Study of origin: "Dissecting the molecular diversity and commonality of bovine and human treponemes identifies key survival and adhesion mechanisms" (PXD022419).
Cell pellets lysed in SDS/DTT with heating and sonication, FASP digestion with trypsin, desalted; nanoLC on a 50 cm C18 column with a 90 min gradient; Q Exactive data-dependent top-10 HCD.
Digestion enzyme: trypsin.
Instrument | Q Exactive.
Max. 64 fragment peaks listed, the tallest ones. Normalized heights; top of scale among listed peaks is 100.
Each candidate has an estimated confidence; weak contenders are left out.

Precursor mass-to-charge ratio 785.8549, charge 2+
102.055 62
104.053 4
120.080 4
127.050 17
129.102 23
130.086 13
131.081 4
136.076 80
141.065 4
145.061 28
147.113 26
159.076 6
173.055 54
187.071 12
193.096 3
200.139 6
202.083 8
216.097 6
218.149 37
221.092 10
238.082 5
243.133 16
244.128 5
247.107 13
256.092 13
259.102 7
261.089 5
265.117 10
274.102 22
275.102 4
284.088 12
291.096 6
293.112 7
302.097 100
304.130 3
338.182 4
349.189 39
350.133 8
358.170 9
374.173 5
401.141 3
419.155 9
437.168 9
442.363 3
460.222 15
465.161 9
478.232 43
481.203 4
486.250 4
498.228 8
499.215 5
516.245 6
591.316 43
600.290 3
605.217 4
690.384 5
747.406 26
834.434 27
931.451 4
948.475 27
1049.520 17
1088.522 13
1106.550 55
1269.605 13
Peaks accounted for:
147.113 → y1
218.149 → y2
349.189 → y3
478.232 → y4
591.316 → y5
690.384 → y6
747.406 → y7
834.434 → y8
948.475 → y9
1049.520 → y10
1106.550 → y11
1269.605 → y12
173.055 → b2
302.097 → b3
465.161 → b4
129.102 → y1-H2O
130.086 → y1-NH3
200.139 → y2-H2O
460.222 → y4-H2O
931.451 → y9-NH3
284.088 → b3-H2O
605.217 → b6-H2O
145.061 → a2
274.102 → a3
437.168 → a4
131.081 → GT-CO internal
141.065 → GT-H2O internal
159.076 → GT internal
187.071 → GE internal
193.096 → YG-CO internal
202.083 → NS internal
216.097 → TN internal
221.092 → YG internal
243.133 → IE internal
244.128 → SGV internal
259.102 → NSG internal
261.089 → EM internal
265.117 → EY-CO internal
275.102 → EY-H2O internal
293.112 → EY internal
350.133 → GEY internal
358.170 → NSGV internal
374.173 → IEM internal
102.055 → immonium E
104.053 → immonium M
136.076 → immonium Y
Assignment: N[Deamidated]GEYGTNSGVIEMAK 98%
Mods: deamidation on N1
Chemical formula: C65H103N17O26S
Explained intensity: 88%
Cleavages seen: 13 of 14
Observed mass: 1569.695 Da
Stretches of unproven order: N1-G2